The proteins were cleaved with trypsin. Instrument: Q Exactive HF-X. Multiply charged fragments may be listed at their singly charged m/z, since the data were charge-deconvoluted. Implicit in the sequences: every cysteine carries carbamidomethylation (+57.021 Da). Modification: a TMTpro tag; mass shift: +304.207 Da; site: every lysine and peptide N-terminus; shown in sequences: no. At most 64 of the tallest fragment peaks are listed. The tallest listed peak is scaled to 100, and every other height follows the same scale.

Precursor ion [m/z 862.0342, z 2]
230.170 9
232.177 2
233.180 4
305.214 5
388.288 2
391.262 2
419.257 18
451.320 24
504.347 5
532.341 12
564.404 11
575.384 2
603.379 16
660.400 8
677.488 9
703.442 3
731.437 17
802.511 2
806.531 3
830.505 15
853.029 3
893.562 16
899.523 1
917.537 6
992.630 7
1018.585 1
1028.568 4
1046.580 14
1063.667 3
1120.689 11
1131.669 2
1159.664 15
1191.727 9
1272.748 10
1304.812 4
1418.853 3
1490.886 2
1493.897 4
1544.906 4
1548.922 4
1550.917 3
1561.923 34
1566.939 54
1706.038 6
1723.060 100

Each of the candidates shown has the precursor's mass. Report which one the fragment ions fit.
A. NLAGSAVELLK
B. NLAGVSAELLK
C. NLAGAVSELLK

C
The b and y ions that match come to 16 for A, 16 for B and 20 for C.

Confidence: 99%
Fragment matches: 1723.060 -> parent, 451.320 -> y1, 419.257 -> b1, 731.437 -> b5, 603.379 -> b3, 893.562 -> y5, 1159.664 -> b9, 830.505 -> b6, 1046.580 -> b8, 532.341 -> b2, 1120.689 -> y8, 564.404 -> y2, 1272.748 -> b10, 677.488 -> y3, 1191.727 -> y9, 660.400 -> b4, 992.630 -> y6, 917.537 -> b7, 305.214 -> tag ion, 504.347 -> a2, 1304.812 -> y10, 1028.568 -> b8-H2O, 806.531 -> y4, 1063.667 -> y7, 703.442 -> a5, 853.029 -> parent-H2O++, 802.511 -> a6, 391.262 -> a1, 575.384 -> a3, 1131.669 -> a9, 1018.585 -> a8, 899.523 -> b7-H2O